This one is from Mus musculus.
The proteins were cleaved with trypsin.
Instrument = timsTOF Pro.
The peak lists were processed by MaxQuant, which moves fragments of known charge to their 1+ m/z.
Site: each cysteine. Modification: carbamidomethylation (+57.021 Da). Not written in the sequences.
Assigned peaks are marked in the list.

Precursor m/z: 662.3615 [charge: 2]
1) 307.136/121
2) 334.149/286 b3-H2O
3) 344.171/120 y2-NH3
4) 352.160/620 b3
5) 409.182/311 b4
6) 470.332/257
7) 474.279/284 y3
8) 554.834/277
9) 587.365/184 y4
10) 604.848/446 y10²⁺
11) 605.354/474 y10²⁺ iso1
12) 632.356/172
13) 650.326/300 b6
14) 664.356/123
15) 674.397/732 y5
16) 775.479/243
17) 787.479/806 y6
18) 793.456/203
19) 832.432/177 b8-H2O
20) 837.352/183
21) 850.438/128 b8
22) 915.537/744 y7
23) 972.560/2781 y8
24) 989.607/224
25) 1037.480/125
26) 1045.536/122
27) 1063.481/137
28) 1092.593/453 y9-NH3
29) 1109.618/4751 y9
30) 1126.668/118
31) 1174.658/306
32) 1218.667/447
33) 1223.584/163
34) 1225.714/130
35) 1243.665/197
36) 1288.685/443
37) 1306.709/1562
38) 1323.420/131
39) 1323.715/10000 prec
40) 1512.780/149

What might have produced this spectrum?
{"DVHGQLSILWR": 0.99}

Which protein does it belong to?
Elongator complex protein 6 (Elp6, Q8BK75), residues 220 to 230.

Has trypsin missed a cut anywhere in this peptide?
No.